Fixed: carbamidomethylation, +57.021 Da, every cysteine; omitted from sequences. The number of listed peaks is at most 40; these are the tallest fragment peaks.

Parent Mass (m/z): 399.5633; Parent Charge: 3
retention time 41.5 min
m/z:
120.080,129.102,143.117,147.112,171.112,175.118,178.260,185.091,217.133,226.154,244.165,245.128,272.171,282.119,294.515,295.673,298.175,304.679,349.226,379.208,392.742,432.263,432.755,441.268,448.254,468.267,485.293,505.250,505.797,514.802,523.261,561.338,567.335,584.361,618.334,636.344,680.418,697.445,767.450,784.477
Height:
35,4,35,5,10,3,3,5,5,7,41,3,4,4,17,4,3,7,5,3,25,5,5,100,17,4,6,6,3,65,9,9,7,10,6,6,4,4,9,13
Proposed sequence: LQHGSILGFPK
Confidence in the match: 0.99
Modified residues: none
Formula: C56H89N15O14
Precursor error: -2.7 ppm
Cleavages seen: 6 of 10
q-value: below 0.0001
Precursor neutral mass: 1195.668 Da
Order taken from the database: L1-H3, G4-S5, G8-F9
Marked peaks: 147.112 -> y1; 244.165 -> y2; 448.254 -> y4; 561.338 -> y5; 379.208 -> b3; 523.261 -> b5; 636.344 -> b6; 129.102 -> y1-H2O; 226.154 -> y2-H2O; 505.250 -> b5-H2O; 618.334 -> b6-H2O; 282.119 -> int HGS; 120.080 -> immonium F

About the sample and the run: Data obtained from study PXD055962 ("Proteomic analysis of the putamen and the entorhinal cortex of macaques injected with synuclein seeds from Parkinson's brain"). The digesting enzyme was trypsin. Instrument = Orbitrap Fusion Lumos; fragmentation = HCD.